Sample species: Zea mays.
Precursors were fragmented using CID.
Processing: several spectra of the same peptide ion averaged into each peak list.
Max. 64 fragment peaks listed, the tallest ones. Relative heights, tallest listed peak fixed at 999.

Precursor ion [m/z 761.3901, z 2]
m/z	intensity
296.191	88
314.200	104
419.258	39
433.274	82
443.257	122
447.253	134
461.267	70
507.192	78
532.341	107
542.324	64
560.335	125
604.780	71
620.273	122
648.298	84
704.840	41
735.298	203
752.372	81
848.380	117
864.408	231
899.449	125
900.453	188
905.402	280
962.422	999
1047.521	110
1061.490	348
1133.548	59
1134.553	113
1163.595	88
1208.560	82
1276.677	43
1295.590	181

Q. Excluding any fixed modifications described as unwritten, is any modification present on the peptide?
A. Yes; carbamidomethylation on C11.

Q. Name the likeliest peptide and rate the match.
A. ILSFVGGLDLC(cam)DGR - confident

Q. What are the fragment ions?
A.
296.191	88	b3-H2O
314.200	104	b3
419.258	39	unassigned
433.274	82	a4
443.257	122	b4-H2O
447.253	134	internal LSFV
461.267	70	b4
507.192	78	y4
532.341	107	a5
542.324	64	b5-H2O
560.335	125	b5
604.780	71	y11²⁺
620.273	122	y5
648.298	84	y12²⁺
704.840	41	y13²⁺
735.298	203	y6
752.372	81	p-H2O²⁺
848.380	117	y7
864.408	231	unassigned
899.449	125	unassigned
900.453	188	unassigned
905.402	280	y8
962.422	999	y9
1047.521	110	unassigned
1061.490	348	y10
1133.548	59	unassigned
1134.553	113	unassigned
1163.595	88	unassigned
1208.560	82	y11
1276.677	43	unassigned
1295.590	181	y12

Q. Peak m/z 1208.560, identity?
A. You are looking at y11 at m/z 1208.560, which corresponds to the last 11 residues (FVGGLDLCDGR), charge 1+.

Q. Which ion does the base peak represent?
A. You are looking at y9 at m/z 962.422, which corresponds to the last 9 residues (GGLDLCDGR), charge 1+.

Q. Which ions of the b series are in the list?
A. b3, b4 and b5.